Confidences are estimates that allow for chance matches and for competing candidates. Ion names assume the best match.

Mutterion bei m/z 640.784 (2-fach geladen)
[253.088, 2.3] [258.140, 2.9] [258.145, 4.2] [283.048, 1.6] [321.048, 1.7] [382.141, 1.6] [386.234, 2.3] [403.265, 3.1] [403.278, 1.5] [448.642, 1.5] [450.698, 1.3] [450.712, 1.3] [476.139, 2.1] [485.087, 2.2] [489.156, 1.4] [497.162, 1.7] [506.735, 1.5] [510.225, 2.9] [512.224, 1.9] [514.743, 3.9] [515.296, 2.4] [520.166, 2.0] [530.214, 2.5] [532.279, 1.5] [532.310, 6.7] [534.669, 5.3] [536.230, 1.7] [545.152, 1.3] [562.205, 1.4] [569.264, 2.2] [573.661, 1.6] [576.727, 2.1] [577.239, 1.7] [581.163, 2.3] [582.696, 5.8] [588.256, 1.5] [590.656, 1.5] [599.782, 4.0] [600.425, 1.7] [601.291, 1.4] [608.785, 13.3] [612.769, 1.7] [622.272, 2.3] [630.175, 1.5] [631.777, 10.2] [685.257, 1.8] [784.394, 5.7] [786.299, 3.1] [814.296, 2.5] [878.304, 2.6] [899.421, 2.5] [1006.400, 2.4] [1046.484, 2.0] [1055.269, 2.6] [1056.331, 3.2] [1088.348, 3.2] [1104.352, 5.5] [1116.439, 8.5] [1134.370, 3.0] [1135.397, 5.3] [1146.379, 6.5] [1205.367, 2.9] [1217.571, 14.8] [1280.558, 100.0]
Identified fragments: 258.145 y2-17, 382.141 b3, 386.234 y3-17, 403.265 y3, 497.162 b4, 514.743 y8-18(2+), 532.310 y4, 588.256 y9-18(2+), 608.785 p-64(2+), 631.777 p-18(2+), 685.257 b6-64, 784.394 y6, 814.296 b7-64, 878.304 b7, 899.421 y7, 1006.400 b8, 1046.484 y8, 1116.439 b9-18, 1280.558 p
Top hit: SM[+15.9949]FDHDEKQK (0.99)
Modified residues: oxidation on M2 | Chemical formula: C53H81N15O20S | Calculated mass: 1279.5503 Da | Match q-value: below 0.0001 | Organism: Caulobacter vibrioides | Precursor neutral mass: 1279.553 Da | Residues the ladder does not order: S1-M2, H5-D6, Q9-K10

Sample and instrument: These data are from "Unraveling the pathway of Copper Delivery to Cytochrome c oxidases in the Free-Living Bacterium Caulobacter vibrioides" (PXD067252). Material from Caulobacter vibrioides NA1000 was analysed. The sample: strain: NA1000; material: whole cells. Digestion: trypsin. The instrument in this experiment was timsTOF Pro.